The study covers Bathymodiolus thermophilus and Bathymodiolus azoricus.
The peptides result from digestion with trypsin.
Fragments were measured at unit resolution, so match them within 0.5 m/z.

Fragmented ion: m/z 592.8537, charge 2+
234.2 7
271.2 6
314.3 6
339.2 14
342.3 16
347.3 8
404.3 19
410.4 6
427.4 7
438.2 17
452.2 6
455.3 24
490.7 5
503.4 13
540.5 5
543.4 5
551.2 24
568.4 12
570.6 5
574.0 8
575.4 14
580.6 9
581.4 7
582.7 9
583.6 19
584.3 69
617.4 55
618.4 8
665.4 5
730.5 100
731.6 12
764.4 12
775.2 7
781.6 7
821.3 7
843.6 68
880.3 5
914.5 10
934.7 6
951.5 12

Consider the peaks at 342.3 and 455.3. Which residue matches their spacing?
The gap comes to 113.0. The residue that fits is leucine or isoleucine (L/I), residue mass 113.1.

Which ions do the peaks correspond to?
234.2 [y2 +SK], 347.3 [y3 +L], 404.3 [y4 +G], 503.4 [y5 +V], 617.4 [y6 +N], 730.5 [y7 +L], 843.6 [y8 +L], 914.5 [y9 +A], 543.4 [y11++ +GN], 271.2 [b3 +VGN], 342.3 [b4 +A], 455.3 [b5 +L], 568.4 [b6 +L], 781.6 [b8 +NV], 951.5 [b10 +GL], 438.2 [b5-NH3], 665.4 [b7-NH3], 934.7 [b10-NH3], 314.3 [a4], 427.4 [a5], 540.5 [a6], 584.3 [prec-H2O++], 618.4 [y6 isotope], 731.6 [y7 isotope]

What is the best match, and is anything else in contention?
VGNALLNVGLSK
Probability correct: 99%
Other contenders: n/a

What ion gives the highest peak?
The peak at m/z 730.5 is y7: the last 7 residues (LNVGLSK), charge 1+.

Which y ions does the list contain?
y2, y3, y4, y5, y6, y7, y8, y9 and y11.

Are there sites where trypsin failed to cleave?
There are none.